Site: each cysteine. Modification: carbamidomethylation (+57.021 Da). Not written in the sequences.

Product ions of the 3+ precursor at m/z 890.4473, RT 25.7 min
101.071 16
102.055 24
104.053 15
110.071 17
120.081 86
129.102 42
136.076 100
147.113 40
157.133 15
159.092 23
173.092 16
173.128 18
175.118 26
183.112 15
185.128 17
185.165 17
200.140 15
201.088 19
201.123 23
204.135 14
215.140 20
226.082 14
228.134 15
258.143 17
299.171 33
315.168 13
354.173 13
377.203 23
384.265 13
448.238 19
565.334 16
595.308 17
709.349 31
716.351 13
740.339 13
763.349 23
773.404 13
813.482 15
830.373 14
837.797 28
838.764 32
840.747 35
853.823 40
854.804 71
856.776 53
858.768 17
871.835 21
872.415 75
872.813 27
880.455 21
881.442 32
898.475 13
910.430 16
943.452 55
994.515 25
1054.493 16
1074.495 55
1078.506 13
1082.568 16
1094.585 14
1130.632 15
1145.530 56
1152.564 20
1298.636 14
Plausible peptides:
  LANIGLWENASLELAMAYNFATEK (prob. 99%)
Calculated mass: 2668.3207 Da | Precursor mass error: -0.2 ppm | Bonds covered: 12 of 23 | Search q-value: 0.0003 | Protein: Maltoporin (lamB, Q56652) | Protein positions: 179-202 | Protein's organism: Vibrio cholerae | Order not shown by the fragments: L1-A2, I4-A10, S11-L14, T22-E23
Assigned peaks:
102.055 imm E
104.053 imm M
120.081 imm F
129.102 y1-H2O
136.076 imm Y
147.113 y1
157.133 a2
159.092 imm W
173.092 internal-AT
173.128 internal-SL-CO
183.112 internal-SL-H2O
185.128 b2
200.140 internal-NI-CO
201.123 internal-SL
228.134 internal-NI
258.143 y2-H2O
299.171 b3
377.203 y3
448.238 y4
565.334 b6-NH3
595.308 y5
709.349 y6
872.415 y7
880.455 b8-NH3
943.452 y8
1074.495 y9
1082.568 b10
1145.530 y10
1152.564 b11-NH3

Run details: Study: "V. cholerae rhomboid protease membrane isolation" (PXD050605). Biological source: Vibrio cholerae O1 biovar El Tor str. N16961. Sample details: strain: N16961; material: membrane fraction; fraction: gel band 10. Digestion of the proteins employed trypsin. Instrument of acquisition: Orbitrap Fusion Lumos.